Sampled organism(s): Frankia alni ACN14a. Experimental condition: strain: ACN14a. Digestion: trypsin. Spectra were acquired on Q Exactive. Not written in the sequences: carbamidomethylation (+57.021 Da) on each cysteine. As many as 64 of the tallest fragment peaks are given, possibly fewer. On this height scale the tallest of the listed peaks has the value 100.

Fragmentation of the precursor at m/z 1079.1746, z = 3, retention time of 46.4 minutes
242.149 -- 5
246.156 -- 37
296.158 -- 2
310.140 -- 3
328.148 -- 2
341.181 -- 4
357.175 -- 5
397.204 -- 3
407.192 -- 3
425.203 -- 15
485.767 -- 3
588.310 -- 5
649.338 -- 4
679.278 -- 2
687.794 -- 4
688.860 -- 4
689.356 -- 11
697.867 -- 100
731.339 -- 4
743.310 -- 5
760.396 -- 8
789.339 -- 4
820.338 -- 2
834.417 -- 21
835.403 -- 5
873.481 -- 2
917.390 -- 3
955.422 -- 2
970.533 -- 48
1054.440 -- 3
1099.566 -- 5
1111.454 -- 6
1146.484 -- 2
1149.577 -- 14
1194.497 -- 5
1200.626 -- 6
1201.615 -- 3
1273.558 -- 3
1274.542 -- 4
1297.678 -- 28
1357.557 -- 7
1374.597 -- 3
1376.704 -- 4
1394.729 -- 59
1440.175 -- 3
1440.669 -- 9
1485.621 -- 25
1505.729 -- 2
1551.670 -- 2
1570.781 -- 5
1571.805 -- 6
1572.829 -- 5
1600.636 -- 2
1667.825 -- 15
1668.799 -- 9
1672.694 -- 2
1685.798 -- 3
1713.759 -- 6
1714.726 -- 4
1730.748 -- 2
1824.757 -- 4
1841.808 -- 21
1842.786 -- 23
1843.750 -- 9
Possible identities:
* GLADPNYGGYHQGGYYQPPTEPLATGAVDAR (near certain, 99%)
Chemical formula: C144H207N39O47; Theoretical neutral mass: 3234.5007 Da; Precursor mass error: +0.4 ppm; Backbone bonds with an ion: 14 of 30; Source protein: Uncharacterized protein (FRAAL2323, Q0RNB7); Residues: 157-187; Taxon: Frankia alni; Observed mass: 3234.502 Da
What each peak is: y2 = 246.156, y6 = 588.310, y7 = 689.356, y8 = 760.396, y9 = 873.481, y10 = 970.533, y10(2+) = 485.767, y11 = 1099.566, y12 = 1200.626, y13 = 1297.678, y13(2+) = 649.338, y14 = 1394.729, y14(2+) = 697.867, y27(2+) = 1440.175, b3 = 242.149, b4 = 357.175, b7 = 731.339, b12 = 1273.558, b17 = 1841.808, y14-H2O = 1376.704, y14-H2O(2+) = 688.860, y16-H2O = 1667.825, y16-H2O(2+) = 834.417, b17-NH3 = 1824.757, int PPT = 296.158, int PTE-H2O = 310.140, int PTE = 328.148, int PPTE = 425.203, y27(2+) isotope = 1440.669